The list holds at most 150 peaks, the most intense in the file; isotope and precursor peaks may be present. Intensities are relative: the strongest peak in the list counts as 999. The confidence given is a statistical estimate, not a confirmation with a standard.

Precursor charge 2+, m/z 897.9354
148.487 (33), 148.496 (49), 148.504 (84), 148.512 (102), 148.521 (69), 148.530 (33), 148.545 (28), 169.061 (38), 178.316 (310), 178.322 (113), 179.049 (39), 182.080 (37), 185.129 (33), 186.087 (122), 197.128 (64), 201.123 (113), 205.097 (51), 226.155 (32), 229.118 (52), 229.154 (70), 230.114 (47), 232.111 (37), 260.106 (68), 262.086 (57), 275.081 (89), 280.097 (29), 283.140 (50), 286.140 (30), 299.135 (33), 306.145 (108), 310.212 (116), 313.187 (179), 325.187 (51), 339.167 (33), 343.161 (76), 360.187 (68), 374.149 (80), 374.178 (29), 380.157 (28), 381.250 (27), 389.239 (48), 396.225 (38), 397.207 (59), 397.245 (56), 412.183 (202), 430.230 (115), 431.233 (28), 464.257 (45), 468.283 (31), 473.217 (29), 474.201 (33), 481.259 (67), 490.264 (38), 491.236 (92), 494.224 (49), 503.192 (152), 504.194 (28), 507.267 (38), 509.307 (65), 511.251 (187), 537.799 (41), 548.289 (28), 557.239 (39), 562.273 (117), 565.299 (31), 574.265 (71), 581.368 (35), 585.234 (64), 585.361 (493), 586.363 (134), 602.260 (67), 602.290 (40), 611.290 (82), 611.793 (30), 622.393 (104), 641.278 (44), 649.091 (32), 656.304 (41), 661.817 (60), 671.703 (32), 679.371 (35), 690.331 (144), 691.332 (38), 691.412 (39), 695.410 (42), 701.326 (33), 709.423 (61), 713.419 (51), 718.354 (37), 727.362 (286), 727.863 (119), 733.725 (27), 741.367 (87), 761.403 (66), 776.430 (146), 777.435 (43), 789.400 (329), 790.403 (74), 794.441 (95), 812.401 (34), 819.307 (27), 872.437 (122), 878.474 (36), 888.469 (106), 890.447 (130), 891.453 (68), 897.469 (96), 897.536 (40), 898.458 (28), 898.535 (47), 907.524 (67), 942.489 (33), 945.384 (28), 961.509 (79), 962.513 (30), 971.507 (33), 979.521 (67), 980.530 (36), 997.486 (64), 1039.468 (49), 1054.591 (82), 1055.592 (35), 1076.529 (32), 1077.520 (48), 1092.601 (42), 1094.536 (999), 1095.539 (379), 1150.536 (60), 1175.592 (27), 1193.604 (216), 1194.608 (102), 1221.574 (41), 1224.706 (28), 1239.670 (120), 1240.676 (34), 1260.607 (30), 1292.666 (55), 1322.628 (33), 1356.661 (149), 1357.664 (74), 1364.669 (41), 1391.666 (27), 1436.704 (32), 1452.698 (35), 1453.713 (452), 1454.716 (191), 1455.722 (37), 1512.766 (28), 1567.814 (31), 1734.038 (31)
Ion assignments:
205.097 → y(1)
306.145 → y(2)
741.367 → y(6)
812.401 → y(7)
997.486 → y(9)
1094.536 → y(10)
1193.604 → y(11)
1292.666 → y(12)
1452.698 → y(13)
229.118 → b(2)
343.161 → b(3)
503.192 → b(4)
602.260 → b(5)
701.326 → b(6)
1076.529 → y(10)-18
1077.520 → y(10)-17
1175.592 → y(11)-18
585.234 → b(5)-17
201.123 → a(2)
574.265 → a(5)
283.140 → internal PGQ
374.149 → internal NC[+57.0215]V
473.217 → internal NC[+57.0215]VV
491.236 → internal PGQAH
562.273 → internal PGQAHA
504.194 → b(4) isotope
1095.539 → y(10) isotope
1194.608 → y(11) isotope
Best match: DLNC[+57.0215]VVPGQAHAQVTW (99%)
PTMs: carbamidomethylation on C4; Monoisotopic mass: 1793.8519 Da; Matched intensity: 27%; Bonds covered: 10 of 15; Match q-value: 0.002; Measured neutral mass: 1793.856 Da

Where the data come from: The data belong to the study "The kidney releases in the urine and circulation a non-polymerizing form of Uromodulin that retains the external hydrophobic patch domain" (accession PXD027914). Species of origin: Homo sapiens. Experimental condition: method: Orbitrap Fusion Lumos, chymotrypsin digest, EThcD. Protein cleavage by chymotrypsin. Fragmentation: HCD.